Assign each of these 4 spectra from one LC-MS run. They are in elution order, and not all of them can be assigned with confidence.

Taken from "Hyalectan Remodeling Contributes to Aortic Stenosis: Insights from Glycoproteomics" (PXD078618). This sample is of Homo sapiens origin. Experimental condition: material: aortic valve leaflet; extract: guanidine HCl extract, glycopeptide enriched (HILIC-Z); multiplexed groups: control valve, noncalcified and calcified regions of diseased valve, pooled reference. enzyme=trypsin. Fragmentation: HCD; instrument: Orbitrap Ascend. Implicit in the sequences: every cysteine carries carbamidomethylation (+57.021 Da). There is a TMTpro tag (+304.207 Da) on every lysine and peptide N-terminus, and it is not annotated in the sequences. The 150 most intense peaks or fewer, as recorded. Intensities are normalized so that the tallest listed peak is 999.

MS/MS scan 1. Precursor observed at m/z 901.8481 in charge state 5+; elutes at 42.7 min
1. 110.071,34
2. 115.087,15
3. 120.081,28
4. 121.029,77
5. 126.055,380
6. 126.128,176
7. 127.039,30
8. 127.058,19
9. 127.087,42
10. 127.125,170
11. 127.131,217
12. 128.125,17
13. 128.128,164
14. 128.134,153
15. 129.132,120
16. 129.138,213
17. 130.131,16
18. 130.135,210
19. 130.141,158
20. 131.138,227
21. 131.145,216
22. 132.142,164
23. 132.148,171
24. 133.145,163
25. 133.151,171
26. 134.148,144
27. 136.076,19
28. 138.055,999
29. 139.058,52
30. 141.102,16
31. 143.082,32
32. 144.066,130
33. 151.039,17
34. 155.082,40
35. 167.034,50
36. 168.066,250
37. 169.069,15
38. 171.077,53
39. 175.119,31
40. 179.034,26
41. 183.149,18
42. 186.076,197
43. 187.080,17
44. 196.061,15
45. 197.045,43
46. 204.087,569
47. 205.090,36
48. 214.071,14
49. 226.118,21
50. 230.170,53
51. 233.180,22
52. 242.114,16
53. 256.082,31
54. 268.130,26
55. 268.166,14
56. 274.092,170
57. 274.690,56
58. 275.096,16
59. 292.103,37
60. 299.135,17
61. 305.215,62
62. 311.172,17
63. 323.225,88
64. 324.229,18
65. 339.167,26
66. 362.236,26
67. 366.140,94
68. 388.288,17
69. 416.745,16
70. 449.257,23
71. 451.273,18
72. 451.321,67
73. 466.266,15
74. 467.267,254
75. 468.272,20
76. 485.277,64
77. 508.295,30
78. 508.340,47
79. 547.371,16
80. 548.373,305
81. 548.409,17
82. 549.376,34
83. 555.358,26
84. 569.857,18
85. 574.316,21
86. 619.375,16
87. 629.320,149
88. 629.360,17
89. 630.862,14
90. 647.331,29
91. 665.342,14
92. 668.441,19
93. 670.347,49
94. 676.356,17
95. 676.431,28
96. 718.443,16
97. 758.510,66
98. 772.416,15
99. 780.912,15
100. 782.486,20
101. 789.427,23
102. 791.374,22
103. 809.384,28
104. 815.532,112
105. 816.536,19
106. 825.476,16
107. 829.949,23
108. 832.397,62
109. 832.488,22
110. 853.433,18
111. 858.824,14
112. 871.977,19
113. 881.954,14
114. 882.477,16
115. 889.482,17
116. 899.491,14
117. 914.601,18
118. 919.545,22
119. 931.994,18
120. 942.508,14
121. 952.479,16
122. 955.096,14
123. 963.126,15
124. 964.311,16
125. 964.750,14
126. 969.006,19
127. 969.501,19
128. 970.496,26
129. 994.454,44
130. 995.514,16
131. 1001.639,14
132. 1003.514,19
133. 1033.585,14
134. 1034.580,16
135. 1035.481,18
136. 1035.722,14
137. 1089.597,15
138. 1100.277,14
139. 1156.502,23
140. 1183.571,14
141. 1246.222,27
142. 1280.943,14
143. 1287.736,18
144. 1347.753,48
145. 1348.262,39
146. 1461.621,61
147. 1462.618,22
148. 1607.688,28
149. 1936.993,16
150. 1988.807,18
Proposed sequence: LHINHNNLTESVGPLPK with an N-glycan of about 2013 Da, composition not settled, taking the precursor as the M+1 isotope peak (high)
Observed mass: 4504.204 Da
Ion assignments: Imm-H 110.071 | tag reporter 126.128 | internal-GP-CO 127.087 | tag reporter 127.125 | tag reporter 127.131 | tag reporter 128.125 | tag reporter 128.128 | tag reporter 128.134 | tag reporter 129.132 | tag reporter 129.138 | tag reporter 130.131 | tag reporter 130.135 | tag reporter 130.141 | tag reporter 131.138 | tag reporter 131.145 | tag reporter 132.142 | tag reporter 132.148 | tag reporter 133.145 | tag reporter 133.151 | tag reporter 134.148 | ox HexNAc fragment 138.055 | ox HexNAc fragment isotope 139.058 | ox HexNAc fragment 144.066 | internal-GP 155.082 | ox HexNAc-2H2O 168.066 | ox HexNAc-2H2O isotope 169.069 | ox HexNAc-H2O 186.076 | ox HexNAc-H2O isotope 187.080 | ox HexNAc 204.087 | ox HexNAc isotope 205.090 | internal-GPL 268.166 | y2++ 274.690 | tag ion 305.215 | ox HexHexNAc 366.140 | b5-H2O++ 451.273 | y1 451.321 | b6-H2O++ 508.295 | y2 548.373 | y2 isotope 549.376 | b2 555.358 | b7++ 574.316 | b3 668.441 | y4 758.510 | b11-NH3++ 780.912 | b4 782.486 | b11++ 789.427 | y5 815.532 | y5 isotope 816.536 | b12-H2O++ 829.949 | y6 914.601 | b5 919.545 | Y0++ 1246.222 | Y1++ 1347.753 | Y1++ isotope 1348.262

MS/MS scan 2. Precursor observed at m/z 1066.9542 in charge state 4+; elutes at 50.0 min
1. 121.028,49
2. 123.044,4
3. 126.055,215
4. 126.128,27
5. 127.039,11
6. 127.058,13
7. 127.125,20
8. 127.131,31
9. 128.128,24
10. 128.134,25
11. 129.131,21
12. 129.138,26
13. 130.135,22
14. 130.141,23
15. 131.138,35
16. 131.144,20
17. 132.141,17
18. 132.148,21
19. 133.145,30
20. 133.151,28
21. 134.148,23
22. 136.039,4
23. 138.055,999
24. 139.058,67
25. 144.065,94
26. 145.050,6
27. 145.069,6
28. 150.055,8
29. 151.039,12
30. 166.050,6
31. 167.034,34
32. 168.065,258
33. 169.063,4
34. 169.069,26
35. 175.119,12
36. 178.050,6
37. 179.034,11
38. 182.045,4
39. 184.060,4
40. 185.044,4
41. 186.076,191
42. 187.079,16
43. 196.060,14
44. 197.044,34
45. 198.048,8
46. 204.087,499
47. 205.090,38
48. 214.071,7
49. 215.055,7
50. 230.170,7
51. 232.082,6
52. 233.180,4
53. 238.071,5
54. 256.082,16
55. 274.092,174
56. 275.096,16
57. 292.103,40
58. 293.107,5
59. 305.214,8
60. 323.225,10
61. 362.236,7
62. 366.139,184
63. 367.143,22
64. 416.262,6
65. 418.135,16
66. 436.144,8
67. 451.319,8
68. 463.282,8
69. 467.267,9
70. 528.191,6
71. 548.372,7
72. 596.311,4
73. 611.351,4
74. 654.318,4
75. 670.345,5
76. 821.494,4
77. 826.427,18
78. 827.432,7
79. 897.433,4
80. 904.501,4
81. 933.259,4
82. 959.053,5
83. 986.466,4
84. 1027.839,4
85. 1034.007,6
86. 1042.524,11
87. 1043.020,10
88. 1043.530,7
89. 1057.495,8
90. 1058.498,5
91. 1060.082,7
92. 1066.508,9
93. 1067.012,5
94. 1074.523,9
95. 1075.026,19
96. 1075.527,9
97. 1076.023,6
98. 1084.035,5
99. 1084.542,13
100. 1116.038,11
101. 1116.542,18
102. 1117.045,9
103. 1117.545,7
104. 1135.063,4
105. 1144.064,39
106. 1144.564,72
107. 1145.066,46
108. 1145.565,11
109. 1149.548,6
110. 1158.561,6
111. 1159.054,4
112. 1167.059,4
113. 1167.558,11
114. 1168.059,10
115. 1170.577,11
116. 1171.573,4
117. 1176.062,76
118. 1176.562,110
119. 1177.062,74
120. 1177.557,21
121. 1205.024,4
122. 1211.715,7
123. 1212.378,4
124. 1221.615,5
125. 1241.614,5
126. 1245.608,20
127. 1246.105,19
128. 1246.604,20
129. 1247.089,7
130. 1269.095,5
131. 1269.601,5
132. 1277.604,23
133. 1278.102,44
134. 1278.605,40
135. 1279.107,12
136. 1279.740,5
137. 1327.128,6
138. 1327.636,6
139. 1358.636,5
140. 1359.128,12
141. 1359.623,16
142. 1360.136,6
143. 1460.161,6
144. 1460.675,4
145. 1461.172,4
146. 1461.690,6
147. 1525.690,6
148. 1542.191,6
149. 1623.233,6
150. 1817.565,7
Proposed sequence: GTFTDCALAN(+2116.76)M(+15.99)TEQIR (high)
Precursor error: +0.0 ppm; Intensity explained: 76%; Observed mass: 4263.788 Da
Ion assignments: tag reporter 126.128 | tag reporter 127.125 | tag reporter 127.131 | tag reporter 128.128 | tag reporter 128.134 | tag reporter 129.131 | tag reporter 129.138 | tag reporter 130.135 | tag reporter 130.141 | tag reporter 131.138 | tag reporter 131.144 | tag reporter 132.141 | tag reporter 132.148 | tag reporter 133.145 | tag reporter 133.151 | tag reporter 134.148 | ox HexNAc fragment 138.055 | ox HexNAc fragment isotope 139.058 | ox HexNAc fragment 144.065 | ox HexNAc fragment isotope 145.069 | ox HexNAc-2H2O 168.065 | ox HexNAc-2H2O isotope 169.069 | y1 175.119 | ox HexNAc-H2O 186.076 | ox HexNAc-H2O isotope 187.079 | ox HexNAc 204.087 | ox HexNAc isotope 205.090 | ox NeuAc-H2O 274.092 | ox NeuAc-H2O isotope 275.096 | ox NeuAc 292.103 | ox NeuAc isotope 293.107 | tag ion 305.214 | ox HexHexNAc 366.139 | ox HexHexNAc isotope 367.143 | b5 826.427 | b5 isotope 827.432 | y10-H2O 1144.564 | y10-H2O isotope 1145.565 | b8 1170.577 | b8 isotope 1171.573 | Y1++ 1176.062 | Y1++ isotope 1176.562 | Y1++ 2nd isotope 1177.062 | Y1++ 3rd isotope 1177.557 | Y2++ 1277.604 | Y2++ isotope 1278.102 | Y2++ 2nd isotope 1278.605 | Y2++ 3rd isotope 1279.107

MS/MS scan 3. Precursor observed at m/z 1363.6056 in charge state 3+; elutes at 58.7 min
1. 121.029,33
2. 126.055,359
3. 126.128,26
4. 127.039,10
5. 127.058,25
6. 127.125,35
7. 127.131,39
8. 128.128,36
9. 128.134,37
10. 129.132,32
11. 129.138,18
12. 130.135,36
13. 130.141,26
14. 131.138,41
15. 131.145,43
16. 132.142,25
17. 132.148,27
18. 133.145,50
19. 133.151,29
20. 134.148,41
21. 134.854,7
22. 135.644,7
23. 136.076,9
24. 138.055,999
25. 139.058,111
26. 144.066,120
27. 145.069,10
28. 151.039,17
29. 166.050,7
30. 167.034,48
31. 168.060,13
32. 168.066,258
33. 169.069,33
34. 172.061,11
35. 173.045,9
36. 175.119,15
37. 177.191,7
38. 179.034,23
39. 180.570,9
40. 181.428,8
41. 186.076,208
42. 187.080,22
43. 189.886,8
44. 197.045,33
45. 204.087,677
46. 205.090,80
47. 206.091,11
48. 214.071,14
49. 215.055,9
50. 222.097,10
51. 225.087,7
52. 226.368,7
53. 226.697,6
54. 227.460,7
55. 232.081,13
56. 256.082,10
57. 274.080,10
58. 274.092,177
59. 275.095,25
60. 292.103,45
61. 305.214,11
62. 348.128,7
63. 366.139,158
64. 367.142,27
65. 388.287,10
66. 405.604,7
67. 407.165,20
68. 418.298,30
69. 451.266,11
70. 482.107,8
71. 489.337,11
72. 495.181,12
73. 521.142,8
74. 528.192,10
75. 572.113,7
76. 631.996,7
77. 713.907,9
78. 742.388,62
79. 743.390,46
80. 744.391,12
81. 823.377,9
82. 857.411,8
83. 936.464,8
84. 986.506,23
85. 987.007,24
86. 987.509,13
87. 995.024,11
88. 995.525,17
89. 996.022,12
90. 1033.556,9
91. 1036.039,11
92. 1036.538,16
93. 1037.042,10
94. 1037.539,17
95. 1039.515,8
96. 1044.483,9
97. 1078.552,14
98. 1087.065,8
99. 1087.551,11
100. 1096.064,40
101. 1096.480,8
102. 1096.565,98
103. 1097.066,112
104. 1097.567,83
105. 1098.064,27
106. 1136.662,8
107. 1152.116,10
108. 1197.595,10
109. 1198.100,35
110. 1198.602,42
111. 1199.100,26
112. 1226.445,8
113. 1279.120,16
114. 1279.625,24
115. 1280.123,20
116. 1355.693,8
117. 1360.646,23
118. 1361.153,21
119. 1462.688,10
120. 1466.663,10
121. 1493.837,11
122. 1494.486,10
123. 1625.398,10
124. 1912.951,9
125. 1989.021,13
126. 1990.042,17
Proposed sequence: unidentified
Observed mass: 4087.795 Da

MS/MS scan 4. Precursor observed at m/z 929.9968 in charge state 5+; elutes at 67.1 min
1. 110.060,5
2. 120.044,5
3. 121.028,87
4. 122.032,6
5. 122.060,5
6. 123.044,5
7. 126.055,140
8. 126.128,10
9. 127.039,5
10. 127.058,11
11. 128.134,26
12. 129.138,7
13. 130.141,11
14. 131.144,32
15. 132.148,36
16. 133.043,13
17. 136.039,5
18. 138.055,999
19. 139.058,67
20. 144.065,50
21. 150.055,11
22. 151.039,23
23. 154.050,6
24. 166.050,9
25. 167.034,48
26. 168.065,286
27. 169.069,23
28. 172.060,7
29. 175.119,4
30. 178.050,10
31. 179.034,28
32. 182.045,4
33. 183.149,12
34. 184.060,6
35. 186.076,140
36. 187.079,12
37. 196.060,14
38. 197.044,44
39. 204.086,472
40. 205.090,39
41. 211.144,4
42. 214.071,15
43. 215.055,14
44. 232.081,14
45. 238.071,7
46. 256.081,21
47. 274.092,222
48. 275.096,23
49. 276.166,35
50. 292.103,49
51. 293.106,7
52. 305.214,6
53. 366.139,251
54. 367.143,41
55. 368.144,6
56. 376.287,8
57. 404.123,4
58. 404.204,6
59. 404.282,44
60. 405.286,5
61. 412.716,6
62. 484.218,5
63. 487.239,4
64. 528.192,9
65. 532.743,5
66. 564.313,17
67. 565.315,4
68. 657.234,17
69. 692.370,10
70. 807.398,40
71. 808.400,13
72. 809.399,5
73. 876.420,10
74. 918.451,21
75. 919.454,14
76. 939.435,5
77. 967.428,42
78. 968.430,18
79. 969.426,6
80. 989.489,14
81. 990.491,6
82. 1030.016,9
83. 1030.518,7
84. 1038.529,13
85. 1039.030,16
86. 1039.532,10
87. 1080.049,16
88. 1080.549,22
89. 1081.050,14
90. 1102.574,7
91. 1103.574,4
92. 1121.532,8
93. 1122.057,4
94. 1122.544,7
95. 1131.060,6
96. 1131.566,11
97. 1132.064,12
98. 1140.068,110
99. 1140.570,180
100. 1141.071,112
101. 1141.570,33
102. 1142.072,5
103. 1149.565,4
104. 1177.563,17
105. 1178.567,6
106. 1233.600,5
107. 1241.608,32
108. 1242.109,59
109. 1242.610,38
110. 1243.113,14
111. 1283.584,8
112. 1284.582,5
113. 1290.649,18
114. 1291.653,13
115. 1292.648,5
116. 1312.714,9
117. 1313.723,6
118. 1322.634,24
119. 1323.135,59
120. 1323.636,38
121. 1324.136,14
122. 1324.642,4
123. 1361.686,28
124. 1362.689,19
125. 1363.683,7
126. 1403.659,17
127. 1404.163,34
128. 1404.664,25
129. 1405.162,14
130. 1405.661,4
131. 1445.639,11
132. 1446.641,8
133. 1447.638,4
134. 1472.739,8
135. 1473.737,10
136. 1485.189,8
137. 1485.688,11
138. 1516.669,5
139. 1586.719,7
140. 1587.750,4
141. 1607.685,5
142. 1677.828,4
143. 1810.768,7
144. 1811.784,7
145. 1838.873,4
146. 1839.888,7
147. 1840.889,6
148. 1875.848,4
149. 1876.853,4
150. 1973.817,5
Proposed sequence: VCQDCPLLAPLN(+2569.90)DTR (high)
Precursor error: -0.7 ppm; Intensity explained: 81%; Observed mass: 4644.948 Da
Ion assignments: tag reporter 126.128 | tag reporter 128.134 | tag reporter 129.138 | tag reporter 130.141 | tag reporter 131.144 | tag reporter 132.148 | Imm-C(cam) 133.043 | ox HexNAc fragment 138.055 | ox HexNAc fragment isotope 139.058 | ox HexNAc fragment 144.065 | ox HexNAc-2H2O 168.065 | ox HexNAc-2H2O isotope 169.069 | internal-PL-CO 183.149 | ox HexNAc-H2O 186.076 | ox HexNAc-H2O isotope 187.079 | ox HexNAc 204.086 | ox HexNAc isotope 205.090 | internal-PL 211.144 | ox NeuAc-H2O 274.092 | ox NeuAc-H2O isotope 275.096 | y2 276.166 | ox NeuAc 292.103 | ox NeuAc isotope 293.106 | tag ion 305.214 | ox HexHexNAc 366.139 | ox HexHexNAc isotope 367.143 | ox HexHexNAc 2nd isotope 368.144 | internal-CQD 404.123 | b1 404.282 | b1 isotope 405.286 | b2 564.313 | b2 isotope 565.315 | ox HexHexNAcNeuAc 657.234 | b4 807.398 | b4 isotope 808.400 | b4 2nd isotope 809.399 | a5 939.435 | b5 967.428 | b5 isotope 968.430 | b5 2nd isotope 969.426 | Y0++ 1038.529 | Y0++ isotope 1039.030 | Y0++ 2nd isotope 1039.532 | Y1++ 1140.068 | Y1++ isotope 1140.570 | Y1++ 2nd isotope 1141.071 | Y1++ 3rd isotope 1141.570 | a7 1149.565 | b7 1177.563 | b7 isotope 1178.567 | Y2++ 1241.608 | Y2++ isotope 1242.109 | Y2++ 2nd isotope 1242.610 | Y2++ 3rd isotope 1243.113 | b8 1290.649 | b8 isotope 1291.653 | b8 2nd isotope 1292.648 | Y3++ 1322.634 | Y3++ isotope 1323.135 | Y3++ 2nd isotope 1323.636 | Y3++ 3rd isotope 1324.136 | b9 1361.686 | b9 isotope 1362.689 | b9 2nd isotope 1363.683 | Y4++ 1403.659 | Y4++ isotope 1404.163 | Y4++ 2nd isotope 1404.664 | Y4++ 3rd isotope 1405.162